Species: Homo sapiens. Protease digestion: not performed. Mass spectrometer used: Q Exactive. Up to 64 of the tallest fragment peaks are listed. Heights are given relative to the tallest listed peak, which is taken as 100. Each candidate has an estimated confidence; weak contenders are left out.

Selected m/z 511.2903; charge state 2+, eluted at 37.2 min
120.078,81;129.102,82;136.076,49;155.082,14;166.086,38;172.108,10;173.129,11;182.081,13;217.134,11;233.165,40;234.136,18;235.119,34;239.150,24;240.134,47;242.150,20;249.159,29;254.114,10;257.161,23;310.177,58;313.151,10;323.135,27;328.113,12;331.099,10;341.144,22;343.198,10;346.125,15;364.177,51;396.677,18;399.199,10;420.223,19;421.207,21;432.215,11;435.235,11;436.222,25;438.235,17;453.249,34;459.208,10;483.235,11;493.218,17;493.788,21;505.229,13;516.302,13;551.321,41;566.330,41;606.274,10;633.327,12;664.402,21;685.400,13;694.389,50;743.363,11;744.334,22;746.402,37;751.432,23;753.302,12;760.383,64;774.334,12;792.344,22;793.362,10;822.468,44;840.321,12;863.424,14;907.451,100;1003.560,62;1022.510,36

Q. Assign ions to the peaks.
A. 182.081 is y1 | 310.177 is y2 | 438.235 is y3 | 551.321 is y4 | 664.402 is y5 | 751.432 is y6 | 822.468 is y7 | 420.223 is y3-H2O | 421.207 is y3-NH3 | 254.114 is b3-NH3 | 341.144 is b4-NH3 | 453.249 is b5-H2O | 566.330 is b6-H2O | 694.389 is b7-H2O | 172.108 is a2 | 343.198 is AASL internal | 136.076 is Imm-Y

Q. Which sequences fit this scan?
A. QAASLLQKY (prob. 99%)